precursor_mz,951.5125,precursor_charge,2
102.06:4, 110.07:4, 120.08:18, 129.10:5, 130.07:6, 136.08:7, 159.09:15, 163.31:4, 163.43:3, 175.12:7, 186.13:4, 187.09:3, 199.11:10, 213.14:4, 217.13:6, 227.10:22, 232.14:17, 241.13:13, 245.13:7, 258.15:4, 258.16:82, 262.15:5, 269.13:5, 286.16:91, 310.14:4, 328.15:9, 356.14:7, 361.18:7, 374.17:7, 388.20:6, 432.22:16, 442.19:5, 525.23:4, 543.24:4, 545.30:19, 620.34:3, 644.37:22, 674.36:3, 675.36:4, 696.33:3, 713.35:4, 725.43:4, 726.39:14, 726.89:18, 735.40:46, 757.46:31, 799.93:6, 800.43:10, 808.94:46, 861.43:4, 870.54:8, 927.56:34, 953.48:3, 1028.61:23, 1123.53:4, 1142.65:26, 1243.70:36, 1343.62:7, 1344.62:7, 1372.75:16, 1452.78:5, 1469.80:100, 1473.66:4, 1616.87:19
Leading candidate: WVFPETNTGIIVLAEGR [confident, 99%]
Modified residues: none; Elemental formula: C88H136N22O25; Calculated mass: 1901.0047 Da; Error: +3.0 ppm; Matched intensity: 86%; Bond coverage: 15 of 16; Residues the ladder does not order: W1-V2
Assignments:
imm(E): 102.06
imm(F): 120.08
imm(W): 159.09
y1: 175.12
internal PE-CO: 199.11
internal FP-CO: 217.13
internal PE: 227.10
y2: 232.14
internal FP: 245.13
a2: 258.16
b2: 286.16
internal PET-H2O: 310.14
internal PET: 328.15
y3: 361.18
internal FPE: 374.17
y4: 432.22
internal PETN: 442.19
internal PETNT: 543.24
y5: 545.30
y6: 644.37
y14-H2O 2+: 726.39
y14-NH3 2+: 726.89
y14 2+: 735.40
y7: 757.46
y15-H2O 2+: 799.93
y15-NH3 2+: 800.43
y15 2+: 808.94
y8: 870.54
y9: 927.56
y10: 1028.61
y11: 1142.65
y12: 1243.70
y13: 1372.75
b13-H2O: 1452.78
y14: 1469.80
y15: 1616.87

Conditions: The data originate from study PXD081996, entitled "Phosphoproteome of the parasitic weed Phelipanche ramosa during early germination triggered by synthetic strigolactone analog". The sample: organism: Phelipanche ramosa; material: seeds. The protein sample was treated with trypsin for digestion. Which instrument and fragmentation? Orbitrap Exploris 240 and HCD.